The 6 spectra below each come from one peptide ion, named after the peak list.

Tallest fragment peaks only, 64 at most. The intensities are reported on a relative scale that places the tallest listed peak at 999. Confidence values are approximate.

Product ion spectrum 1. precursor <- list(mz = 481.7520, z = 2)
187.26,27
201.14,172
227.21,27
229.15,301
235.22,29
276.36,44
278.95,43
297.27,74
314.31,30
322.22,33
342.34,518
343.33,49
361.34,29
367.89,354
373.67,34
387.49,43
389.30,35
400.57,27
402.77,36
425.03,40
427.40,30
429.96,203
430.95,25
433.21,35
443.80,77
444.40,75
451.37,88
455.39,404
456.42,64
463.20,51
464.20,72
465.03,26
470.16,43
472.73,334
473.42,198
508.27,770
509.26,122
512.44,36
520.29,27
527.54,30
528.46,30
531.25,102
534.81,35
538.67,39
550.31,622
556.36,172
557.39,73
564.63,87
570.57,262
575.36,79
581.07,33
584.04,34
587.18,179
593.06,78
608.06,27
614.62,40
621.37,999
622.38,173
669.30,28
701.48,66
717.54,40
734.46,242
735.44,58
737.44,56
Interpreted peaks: 322.22 is y2 +M[Oxidation]R, 451.37 is y3 +E, 508.27 is y4 +G, 621.37 is y5 +L, 734.46 is y6 +I, 367.89 is y6(2+), 229.15 is b2 +DL, 342.34 is b3 +I, 455.39 is b4 +L, 512.44 is b5 +G, 433.21 is y3-H2O, 201.14 is a2, 314.31 is a3, 427.40 is a4, 472.73 is prec-H2O(2+), 456.42 is b4 13C, 509.26 is y4 13C, 622.38 is y5 13C, 735.44 is y6 13C
Ranked matches:
1. DLILGEM[Oxidation]R | highly likely
Modified residues: oxidation on M7
Calculated mass: 961.4903 Da

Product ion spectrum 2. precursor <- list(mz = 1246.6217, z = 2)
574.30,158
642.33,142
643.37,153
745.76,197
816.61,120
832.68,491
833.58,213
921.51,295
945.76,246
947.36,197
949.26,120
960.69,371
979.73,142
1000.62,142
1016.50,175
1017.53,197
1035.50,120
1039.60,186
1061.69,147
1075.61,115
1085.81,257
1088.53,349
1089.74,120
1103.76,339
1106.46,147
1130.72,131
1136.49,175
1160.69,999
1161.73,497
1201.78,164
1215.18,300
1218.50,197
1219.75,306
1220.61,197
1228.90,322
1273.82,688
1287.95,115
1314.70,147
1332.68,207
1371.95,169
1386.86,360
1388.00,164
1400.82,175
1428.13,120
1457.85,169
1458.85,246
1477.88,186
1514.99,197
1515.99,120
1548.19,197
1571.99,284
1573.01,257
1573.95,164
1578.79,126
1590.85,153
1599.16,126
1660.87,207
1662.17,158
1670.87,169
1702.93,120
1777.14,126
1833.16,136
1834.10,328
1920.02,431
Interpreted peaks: 574.30 is y6, 745.76 is y8 +GN, 832.68 is y9 +S, 945.76 is y10 +L, 1016.50 is y11 +A, 1103.76 is y12 +S, 1160.69 is y13 +G, 1273.82 is y14 +L, 1386.86 is y15 +L, 1457.85 is y16 +A, 1514.99 is y17 +G, 1571.99 is y18 +G, 1833.16 is y21 +GGF, 1920.02 is y22 +S, 921.51 is b10, 1035.50 is b12 +GG, 1106.46 is b13 +A, 1219.75 is b14 +L, 1332.68 is b15 +L, 1660.87 is b19, 642.33 is b7-H2O, 1017.53 is b12-H2O, 1088.53 is b13-H2O, 1201.78 is b14-H2O, 1314.70 is b15-H2O, 1458.85 is b17-H2O, 960.69 is y22(2+) or b11-H2O, 833.58 is y9 13C, 1161.73 is y13 13C, 1220.61 is b14 13C, 1388.00 is y15 13C, 1515.99 is y17 13C, 1573.01 is y18 13C
Ranked matches:
1. ASDDALSGGFGGALLGSALSGNSPTAAK | almost certain
Modified residues: none
Calculated mass: 2491.2191 Da

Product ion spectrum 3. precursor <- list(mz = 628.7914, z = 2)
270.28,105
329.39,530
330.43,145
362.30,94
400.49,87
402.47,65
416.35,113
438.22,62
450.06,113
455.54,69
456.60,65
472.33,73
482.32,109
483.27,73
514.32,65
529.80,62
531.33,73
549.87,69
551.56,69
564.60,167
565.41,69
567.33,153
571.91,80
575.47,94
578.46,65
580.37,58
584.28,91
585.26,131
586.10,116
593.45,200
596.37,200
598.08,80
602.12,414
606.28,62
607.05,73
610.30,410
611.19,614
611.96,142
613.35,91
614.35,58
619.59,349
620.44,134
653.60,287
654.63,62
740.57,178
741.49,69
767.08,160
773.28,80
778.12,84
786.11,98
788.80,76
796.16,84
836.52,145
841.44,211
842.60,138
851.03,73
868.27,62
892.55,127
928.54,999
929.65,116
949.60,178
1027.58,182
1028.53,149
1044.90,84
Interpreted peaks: 362.30 is y4, 653.60 is y6 +YQ, 740.57 is y7 +S, 841.44 is y8 +T, 928.54 is y9 +S, 1027.58 is y10 +V, 514.32 is y10(2+), 571.91 is y11(2+) +D, 329.39 is b3 +NDV, 416.35 is b4 +S, 472.33 is y5-H2O, 619.59 is prec-H2O(2+), 654.63 is y6 13C, 741.49 is y7 13C, 842.60 is y8 13C, 929.65 is y9 13C, 1028.53 is y10 13C
Ranked matches:
1. NDVSTSYQAGSK | almost certain
Modified residues: none
Calculated mass: 1255.5681 Da

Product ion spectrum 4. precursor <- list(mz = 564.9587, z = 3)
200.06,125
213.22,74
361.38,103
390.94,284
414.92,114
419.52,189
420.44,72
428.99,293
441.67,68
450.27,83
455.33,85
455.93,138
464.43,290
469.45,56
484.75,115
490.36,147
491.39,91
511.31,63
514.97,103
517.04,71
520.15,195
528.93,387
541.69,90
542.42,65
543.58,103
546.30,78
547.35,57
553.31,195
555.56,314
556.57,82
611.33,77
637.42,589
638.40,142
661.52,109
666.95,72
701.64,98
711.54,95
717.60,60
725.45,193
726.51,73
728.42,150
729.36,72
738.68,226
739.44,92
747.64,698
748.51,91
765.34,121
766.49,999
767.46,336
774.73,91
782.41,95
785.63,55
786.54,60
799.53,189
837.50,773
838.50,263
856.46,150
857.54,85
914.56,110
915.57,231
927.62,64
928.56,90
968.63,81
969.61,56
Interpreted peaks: 361.38 is y3 +TIK, 490.36 is y4 +E, 637.42 is y5 +F, 766.49 is y6 +E, 837.50 is y7 +A, 968.63 is y8 +M, 484.75 is y8(2+), 747.64 is y14(2+), 200.06 is b2 +AK, 469.45 is b5 +PAT, 611.33 is b7 +AA, 725.45 is b8 +N, 856.46 is b9 +M, 428.99 is b9(2+), 927.62 is b10 +A, 464.43 is b10(2+), 528.93 is b11(2+) +E, 666.95 is b13(2+) +FE, 717.60 is b14(2+) +T, 455.33 is b10-H2O(2+), 541.69 is y9(2+) or y15(3+), 638.40 is y5 13C, 726.51 is b8 13C, 767.46 is y6 13C, 857.54 is b9 13C, 969.61 is y8 13C
Ranked matches:
1. AKPATAANMAEFETIK | almost certain
Modified residues: none
Calculated mass: 1691.8553 Da

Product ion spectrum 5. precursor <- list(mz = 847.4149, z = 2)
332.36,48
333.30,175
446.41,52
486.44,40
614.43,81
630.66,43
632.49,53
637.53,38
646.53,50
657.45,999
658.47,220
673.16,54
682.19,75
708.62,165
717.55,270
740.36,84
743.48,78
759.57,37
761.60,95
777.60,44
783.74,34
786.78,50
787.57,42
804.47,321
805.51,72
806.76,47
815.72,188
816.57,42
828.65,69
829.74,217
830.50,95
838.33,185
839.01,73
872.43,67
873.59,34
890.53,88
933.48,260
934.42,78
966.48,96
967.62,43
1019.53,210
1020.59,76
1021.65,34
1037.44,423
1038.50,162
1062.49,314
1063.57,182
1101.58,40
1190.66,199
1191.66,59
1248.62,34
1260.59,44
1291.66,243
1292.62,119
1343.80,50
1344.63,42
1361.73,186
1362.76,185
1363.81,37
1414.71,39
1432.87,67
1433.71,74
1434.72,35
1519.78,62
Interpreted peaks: 333.30 is y3 +ASR, 446.41 is y4 +I, 657.45 is y6 +PN, 804.47 is y7 +M[Oxidation], 933.48 is y8 +E, 1062.49 is y9 +E, 1190.66 is y10 +Q, 1291.66 is y11 +T, 646.53 is y11(2+), 1362.76 is y12 +A, 1433.71 is y13 +A, 717.55 is y13(2+), 332.36 is b3 +FIA, 632.49 is b6 +ATQ, 761.60 is b7 +E, 890.53 is b8 +E, 1037.44 is b9 +M[Oxidation], 1248.62 is b11 +PN, 1361.73 is b12 +I, 1432.87 is b13 +A, 1519.78 is b14 +S, 708.62 is y13-H2O(2+), 486.44 is b5-H2O, 614.43 is b6-H2O, 743.48 is b7-H2O, 872.43 is b8-H2O, 1019.53 is b9-H2O, 1343.80 is b12-H2O, 1414.71 is b13-H2O, 838.33 is prec-H2O(2+), 658.47 is y6 13C, 805.51 is y7 13C, 934.42 is y8 13C, 1038.50 is b9 13C, 1063.57 is y9 13C, 1191.66 is y10 13C, 1292.62 is y11 13C, 1363.81 is y12 13C, 1434.72 is y13 13C
Ranked matches:
1. FIAATQEEM[Oxidation]PNIASR | almost certain
Modified residues: oxidation on M9
Calculated mass: 1692.8141 Da

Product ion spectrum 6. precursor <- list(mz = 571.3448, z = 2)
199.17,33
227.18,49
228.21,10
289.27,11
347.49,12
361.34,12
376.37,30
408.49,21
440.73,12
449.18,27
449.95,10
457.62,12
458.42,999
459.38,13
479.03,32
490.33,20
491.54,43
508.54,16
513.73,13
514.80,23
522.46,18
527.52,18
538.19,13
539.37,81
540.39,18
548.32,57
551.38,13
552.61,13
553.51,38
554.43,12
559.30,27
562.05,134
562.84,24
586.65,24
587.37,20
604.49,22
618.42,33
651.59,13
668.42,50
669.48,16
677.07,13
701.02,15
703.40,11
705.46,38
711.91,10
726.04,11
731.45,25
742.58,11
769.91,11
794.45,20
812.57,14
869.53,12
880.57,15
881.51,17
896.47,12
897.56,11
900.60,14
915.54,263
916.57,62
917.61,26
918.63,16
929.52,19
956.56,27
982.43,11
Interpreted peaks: 491.54 is y4, 604.49 is y5 +I, 705.46 is y6 +T, 915.54 is y8 +PI, 458.42 is y8(2+), 514.80 is y9(2+) +L, 227.18 is b2 +LL, 199.17 is a2, 562.05 is prec-H2O(2+), 916.57 is y8 13C
Ranked matches:
1. LLPITITQDK | almost certain
Modified residues: none
Calculated mass: 1140.6754 Da

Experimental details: Species listed for the study: Bathymodiolus thermophilus and Bathymodiolus azoricus. Experimental condition: material: gill tissue. Protease for the digest: trypsin. Fragment tolerance: 0.5 m/z.